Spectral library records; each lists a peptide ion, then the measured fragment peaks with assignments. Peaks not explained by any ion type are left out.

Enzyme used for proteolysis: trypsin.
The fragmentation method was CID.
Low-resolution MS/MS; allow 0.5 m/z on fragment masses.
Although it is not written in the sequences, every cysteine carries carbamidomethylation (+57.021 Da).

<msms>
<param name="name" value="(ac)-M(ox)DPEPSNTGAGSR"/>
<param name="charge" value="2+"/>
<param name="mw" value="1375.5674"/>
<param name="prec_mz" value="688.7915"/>
<mz_array>1059.0 1058.2 847.2 846.2 828.9 679.8 600.1 594.3 536.8 531.9 531.0 488.1 448.2 447.1 402.1 390.0 319.1 305.0</mz_array>
<intensity_array>43 83 278 675 83 470 30 999 879 81 303 81 35 86 45 24 108 56</intensity_array>
<ann>"b10 isotope" "b10" "y9 isotope" "y9" "b7" "parent-H2O^2+" "a5" "y12^2+" "y11^2+" "b4 isotope" "b4" "y10^2+" "y5 isotope" "y5" "b3" "y4" "y3" "b2"</ann>
</msms>
Estimated confidence: very strong

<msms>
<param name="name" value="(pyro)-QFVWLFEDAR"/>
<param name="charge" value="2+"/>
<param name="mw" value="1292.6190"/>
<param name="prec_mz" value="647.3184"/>
<mz_array>936.1 934.1 933.1 804.1 751.1 750.1 658.1 657.1 637.1 545.0 544.0 518.1 491.0 490.0 472.0 469.0 361.9 361.0 358.0 330.0</mz_array>
<intensity_array>176 96 152 423 399 701 279 537 999 398 849 160 264 733 37 122 39 193 121 34</intensity_array>
<ann>"y7" "b7 isotope" "b7" "b6" "y6 isotope" "y6" "b5 isotope" "b5" "y5" "b4 isotope" "b4" "y8^2+" "y4 isotope" "y4" "y4-H2O" "y7^2+" "y3 isotope" "y3" "b3" "a3"</ann>
</msms>
Estimated confidence: very strong

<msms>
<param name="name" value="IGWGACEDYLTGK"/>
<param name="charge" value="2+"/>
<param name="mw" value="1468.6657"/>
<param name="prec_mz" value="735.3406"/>
<mz_array>1114.1 1113.1 1057.2 1056.1 1053.0 1052.1 1034.1 986.1 985.1 890.1 889.1 871.2 825.1 774.0 726.3 697.1 696.1 678.8 650.7 645.0 627.0 582.1 581.1 486.1 485.1 457.0 419.1 418.1 414.9 414.0 357.0 305.0</mz_array>
<intensity_array>344 455 120 187 36 44 21 260 426 54 87 20 136 37 154 81 138 346 999 58 19 67 154 27 109 97 31 105 24 116 71 172</intensity_array>
<ann>"y10 isotope" "y10" "y9 isotope" "y9" "b9 isotope" "b9" "b9-H2O" "y8 isotope" "y8" "b8 isotope" "b8" "b8-H2O" "y7" "b7" "parent-H2O^2+" "y6 isotope" "y6" "y12^2+" "y11^2+" "b6" "b6-H2O" "y5 isotope" "y5" "b5 isotope" "b5" "a5" "y4 isotope" "y4" "b4 isotope" "b4" "b3" "y3"</ann>
</msms>
Estimated confidence: very strong

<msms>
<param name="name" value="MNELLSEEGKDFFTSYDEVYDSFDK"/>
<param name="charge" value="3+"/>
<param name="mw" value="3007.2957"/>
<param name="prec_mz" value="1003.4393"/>
<mz_array>1374.0 1317.3 1256.9 1204.4 1199.4 1118.3 1117.3 1108.9 1068.3 1031.8 986.2 985.3 984.3 946.4 874.1 873.2 821.3 799.2 775.0 774.1 770.8 734.8 612.0 611.1 496.0</mz_array>
<intensity_array>139 126 337 181 281 999 766 379 301 140 237 134 196 290 160 424 296 103 417 978 151 148 201 380 211</intensity_array>
<ann>"b23^2+" "y22^2+" "b21^2+" "y20^2+" "b20^2+" "b19^2+" "y9" "b19-H2O^2+" "b18^2+" "y17^2+" "b9-NH3" "y8-H2O isotope" "y8-H2O" "b16^2+" "y7 isotope" "y7" "b14^2+" "b7-H2O or y13-H2O^2+" "y6 isotope" "y6" "b13^2+" "y12^2+" "y5 isotope" "y5" "y4"</ann>
</msms>
Estimated confidence: very strong

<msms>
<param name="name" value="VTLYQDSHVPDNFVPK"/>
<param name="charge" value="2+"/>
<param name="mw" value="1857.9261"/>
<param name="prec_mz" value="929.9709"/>
<mz_array>1616.3 1615.3 1256.2 1255.2 1254.3 1140.2 1139.2 1052.1 1044.2 1043.2 1025.2 945.2 944.2 829.8 817.2 816.2 807.1 779.1 773.1 721.0 720.1 691.8 604.0</mz_array>
<intensity_array>397 521 158 184 109 135 125 65 528 717 99 122 173 166 537 999 83 74 183 72 229 63 221</intensity_array>
<ann>"b14 isotope" "b14" "b11 isotope" "b11" "y11" "b10" "y10" "y9" "b9 isotope" "b9" "b9-H2O" "b8 isotope" "b8" "y14^2+" "y7 isotope" "y7" "b7" "a7" "y13^2+" "b6 isotope" "b6" "y12^2+" "y5"</ann>
</msms>
Estimated confidence: very strong